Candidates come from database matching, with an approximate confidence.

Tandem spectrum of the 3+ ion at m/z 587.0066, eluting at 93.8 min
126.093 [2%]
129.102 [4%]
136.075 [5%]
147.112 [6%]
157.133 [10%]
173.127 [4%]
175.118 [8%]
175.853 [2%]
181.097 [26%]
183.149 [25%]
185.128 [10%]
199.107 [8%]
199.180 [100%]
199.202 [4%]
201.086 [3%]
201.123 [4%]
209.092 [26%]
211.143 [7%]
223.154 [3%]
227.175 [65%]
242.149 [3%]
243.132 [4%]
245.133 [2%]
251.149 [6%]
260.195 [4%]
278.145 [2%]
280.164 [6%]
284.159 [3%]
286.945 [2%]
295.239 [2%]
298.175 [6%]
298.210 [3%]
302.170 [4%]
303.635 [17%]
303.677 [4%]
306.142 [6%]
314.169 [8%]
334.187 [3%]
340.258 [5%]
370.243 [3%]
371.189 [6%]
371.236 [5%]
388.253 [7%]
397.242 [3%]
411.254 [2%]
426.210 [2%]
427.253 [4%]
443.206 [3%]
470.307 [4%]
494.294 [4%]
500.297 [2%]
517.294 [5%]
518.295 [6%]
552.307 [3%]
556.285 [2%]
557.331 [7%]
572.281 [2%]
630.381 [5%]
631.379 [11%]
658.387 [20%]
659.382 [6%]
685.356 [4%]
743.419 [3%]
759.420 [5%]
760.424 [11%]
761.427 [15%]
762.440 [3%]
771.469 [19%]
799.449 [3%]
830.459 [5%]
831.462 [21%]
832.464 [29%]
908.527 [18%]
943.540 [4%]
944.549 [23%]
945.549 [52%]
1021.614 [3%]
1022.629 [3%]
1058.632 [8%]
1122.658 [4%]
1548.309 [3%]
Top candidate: EPPLSLTIHLTSPVVR
Confidence in the match: almost certain, 99%
Modified residues: none
Mass error: -3.4 ppm
From protein: Interleukin enhancer-binding factor 3 (ILF3, Q12906)
Species: Homo sapiens
Neutral mass: 1757.998 Da
Order not fixed by the main ion series: E1-L6, T11-S12, P13-V14
Explained peaks: 209.09 [b(2)-H2O]; 658.39 [y(6)]; 771.47 [y(7)]; 908.53 [y(8)]; 199.11 [a(2)]; 175.12 [y(1)]; 306.14 [b(3)-H2O]; 470.31 [y(4)]; 1122.66 [y(10)]; 743.42 [b(14)(2+)]; 1021.61 [y(9)]

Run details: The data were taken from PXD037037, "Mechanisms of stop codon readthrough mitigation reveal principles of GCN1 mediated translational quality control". Species listed for the study: Caenorhabditis elegans and Homo sapiens. Proteolysis was carried out with trypsin. The instrument in this experiment was Q Exactive HF; ions were fragmented by HCD.